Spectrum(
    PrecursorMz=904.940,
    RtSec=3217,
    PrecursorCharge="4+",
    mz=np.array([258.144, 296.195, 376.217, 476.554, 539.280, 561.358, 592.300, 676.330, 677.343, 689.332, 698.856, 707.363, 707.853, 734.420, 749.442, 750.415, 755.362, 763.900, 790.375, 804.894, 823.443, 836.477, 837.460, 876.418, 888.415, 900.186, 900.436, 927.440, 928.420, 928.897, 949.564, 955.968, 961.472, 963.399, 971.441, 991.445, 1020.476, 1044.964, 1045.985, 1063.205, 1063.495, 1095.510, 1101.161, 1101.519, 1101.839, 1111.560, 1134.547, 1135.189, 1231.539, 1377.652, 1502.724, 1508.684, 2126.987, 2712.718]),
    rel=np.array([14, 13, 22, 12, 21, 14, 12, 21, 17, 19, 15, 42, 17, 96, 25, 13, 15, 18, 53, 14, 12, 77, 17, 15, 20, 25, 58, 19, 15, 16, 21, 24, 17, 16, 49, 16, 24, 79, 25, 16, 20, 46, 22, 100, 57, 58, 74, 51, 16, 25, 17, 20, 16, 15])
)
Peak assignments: 376.217 -> y(3) +TQK, 539.280 -> y(4) +Y, 790.375 -> y(6) +NH, 927.440 -> y(7) +H, 1111.560 -> y(9) +AL, 1377.652 -> y(11) +HE, 689.332 -> y(11)^2, 1063.495 -> y(26)^3, 1101.839 -> y(27)^3 +D, 707.363 -> b(12)^2, 258.144 -> y(2)-17, 296.195 -> b(3)-18, 698.856 -> b(12)-17^2, 900.436 -> precursor-18^4
Rank 1: LTVDKSRWQQGNVFSC[Carbamidomethyl]SVM[Oxidation]HEALHNHYTQK [85%]
Modifications: carbamidomethylation on C16 and oxidation on M19
Calculated monoisotopic mass: 3615.7100 Da
Precursor neutral mass: 3615.731 Da
Residues whose order the peaks leave open: L1-V3, K5-N12, V13-M19, H20-E21, A22-L23, N25-H26, T28-K30

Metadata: The sample comes from Homo sapiens. Sample conditions: material: urine; method: MStern blot, Q Exactive, 75 min gradient, DDA. Proteins were subjected to digestion with trypsin. Fragmentation was done with HCD.